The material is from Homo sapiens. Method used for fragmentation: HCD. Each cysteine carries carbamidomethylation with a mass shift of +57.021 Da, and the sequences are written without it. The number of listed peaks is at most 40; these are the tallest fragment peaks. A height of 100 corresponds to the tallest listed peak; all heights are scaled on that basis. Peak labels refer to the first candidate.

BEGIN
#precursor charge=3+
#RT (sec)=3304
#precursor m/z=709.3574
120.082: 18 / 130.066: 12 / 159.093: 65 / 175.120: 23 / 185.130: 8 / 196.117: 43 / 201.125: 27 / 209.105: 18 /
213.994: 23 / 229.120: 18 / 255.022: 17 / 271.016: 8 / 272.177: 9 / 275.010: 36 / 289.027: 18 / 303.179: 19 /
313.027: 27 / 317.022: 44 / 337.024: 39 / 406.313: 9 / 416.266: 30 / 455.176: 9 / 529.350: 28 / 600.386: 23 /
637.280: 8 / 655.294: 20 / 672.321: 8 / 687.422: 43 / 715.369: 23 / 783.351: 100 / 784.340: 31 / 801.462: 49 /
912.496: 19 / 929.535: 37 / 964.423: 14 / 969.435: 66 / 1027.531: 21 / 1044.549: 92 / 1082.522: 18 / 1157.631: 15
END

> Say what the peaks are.
m/z 159.093: imm W
m/z 175.120: y1+
m/z 185.130: int AL
m/z 201.125: int SL
m/z 209.105: b2+
m/z 229.120: int ID
m/z 303.179: y2+
m/z 416.266: y3+
m/z 455.176: b4+
m/z 529.350: y4+
m/z 600.386: y5+
m/z 637.280: b6-H2O+
m/z 655.294: b6+
m/z 687.422: y6+
m/z 783.351: b7+
m/z 801.462: y7+
m/z 912.496: y8-NH3+
m/z 929.535: y8+
m/z 969.435: b8+
m/z 1027.531: y9-NH3+
m/z 1044.549: y9+
m/z 1082.522: b9+
m/z 1157.631: y10+

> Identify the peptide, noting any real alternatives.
{"AHMDSLQWIDQNSALLQR": "99%"}

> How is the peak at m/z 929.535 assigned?
The identity of the m/z 929.535 peak is y8+: the last 8 residues (QNSALLQR), charge 1+.